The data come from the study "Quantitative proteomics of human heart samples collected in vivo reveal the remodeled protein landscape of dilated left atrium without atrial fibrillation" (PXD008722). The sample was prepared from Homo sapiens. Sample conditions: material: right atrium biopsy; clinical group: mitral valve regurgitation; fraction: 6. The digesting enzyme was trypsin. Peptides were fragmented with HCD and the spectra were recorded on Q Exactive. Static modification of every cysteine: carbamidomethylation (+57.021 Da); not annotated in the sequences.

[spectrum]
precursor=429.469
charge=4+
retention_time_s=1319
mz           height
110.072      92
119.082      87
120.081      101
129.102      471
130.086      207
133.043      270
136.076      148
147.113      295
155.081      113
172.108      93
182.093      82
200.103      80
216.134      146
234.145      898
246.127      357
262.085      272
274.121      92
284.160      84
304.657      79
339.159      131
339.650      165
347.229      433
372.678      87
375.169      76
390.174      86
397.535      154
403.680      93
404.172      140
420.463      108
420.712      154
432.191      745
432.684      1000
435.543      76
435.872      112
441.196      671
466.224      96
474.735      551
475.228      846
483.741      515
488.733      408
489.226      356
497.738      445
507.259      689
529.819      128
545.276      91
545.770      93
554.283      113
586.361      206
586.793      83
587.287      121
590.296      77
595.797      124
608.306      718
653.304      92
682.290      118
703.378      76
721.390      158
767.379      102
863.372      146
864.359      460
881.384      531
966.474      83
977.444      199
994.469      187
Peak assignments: y1 +K (147.113), y2 +S (234.145), y3 +I (347.229), y4 +C (507.259), y5 +T (608.306), y5++ (304.657), y6 +L (721.390), b2 +QA (200.103), b8 (881.384), b8++ (441.196), b9 +I (994.469), b9++ (497.738), b10++ +L (554.283), y1-H2O (129.102), y1-NH3 (130.086), y2-H2O (216.134), y5-H2O (590.296), y6-H2O (703.378), b2-H2O (182.093), b6-H2O++ (339.159), b6-NH3++ (339.650), b7-H2O++ (403.680), b7-NH3++ (404.172), b8-H2O (863.372), b8-NH3 (864.359), b8-H2O++ (432.191), b8-NH3++ (432.684), b9-NH3 (977.444), b9-H2O++ (488.733), b9-NH3++ (489.226), b10-H2O++ (545.276), b10-NH3++ (545.770), b11-H2O++ (595.797), a2 (172.108), a9 (966.474), int(CI-CO) (246.127), int(TC) (262.085), int(CI) (274.121), int(LTC) (375.169), H immonium (110.072), C(cam) immonium (133.043)
Possible sequences:
#1 QASHRDEGILTCISK (99%)
PTMs: only the fixed ones; Chemical formula: C70H119N23O25S; Bonds covered: 8 of 14; Protein match: Titin (TTN, Q8WZ42); Position in protein: 34025-34039; Order not shown by the fragments: Q1-A2, S3-G8